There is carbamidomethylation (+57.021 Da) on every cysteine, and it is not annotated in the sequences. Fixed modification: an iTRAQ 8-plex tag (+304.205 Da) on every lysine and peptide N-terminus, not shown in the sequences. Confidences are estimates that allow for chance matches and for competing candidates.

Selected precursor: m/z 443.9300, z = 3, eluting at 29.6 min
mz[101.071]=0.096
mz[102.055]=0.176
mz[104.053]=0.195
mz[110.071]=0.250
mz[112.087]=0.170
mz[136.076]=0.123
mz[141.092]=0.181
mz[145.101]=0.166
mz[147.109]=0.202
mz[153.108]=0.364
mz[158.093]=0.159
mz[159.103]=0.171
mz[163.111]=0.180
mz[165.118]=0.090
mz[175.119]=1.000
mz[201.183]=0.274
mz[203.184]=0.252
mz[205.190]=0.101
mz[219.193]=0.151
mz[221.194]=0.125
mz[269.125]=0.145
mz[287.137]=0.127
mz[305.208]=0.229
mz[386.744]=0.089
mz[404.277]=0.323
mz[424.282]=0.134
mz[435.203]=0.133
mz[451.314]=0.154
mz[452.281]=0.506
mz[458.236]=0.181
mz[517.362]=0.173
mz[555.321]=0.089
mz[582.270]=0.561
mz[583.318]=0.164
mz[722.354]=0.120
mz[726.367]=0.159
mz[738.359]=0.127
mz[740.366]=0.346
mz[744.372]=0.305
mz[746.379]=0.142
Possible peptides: {"VIVQQPGER": "probable, 95%"}
Mods: only the fixed ones | Calculated mass: 1328.7719 Da | Error: -2.8 ppm | Matched intensity: 28% | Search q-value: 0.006 | Precursor neutral mass: 1328.768 Da | Order taken from the database: V3-Q5, P6-E8
Marked peaks: imm Q = 101.071, imm E = 102.055, imm R-NH3 = 112.087, y1-NH3 = 158.093, y1 = 175.119, y2-NH3 = 287.137, b1 = 404.277, y4 = 458.236, b2 = 517.362

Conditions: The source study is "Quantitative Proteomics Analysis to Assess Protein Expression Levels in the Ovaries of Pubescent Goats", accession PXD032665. Species of origin: Capra hircus. Protein digestion was performed with trypsin. Instrument | Q Exactive HF.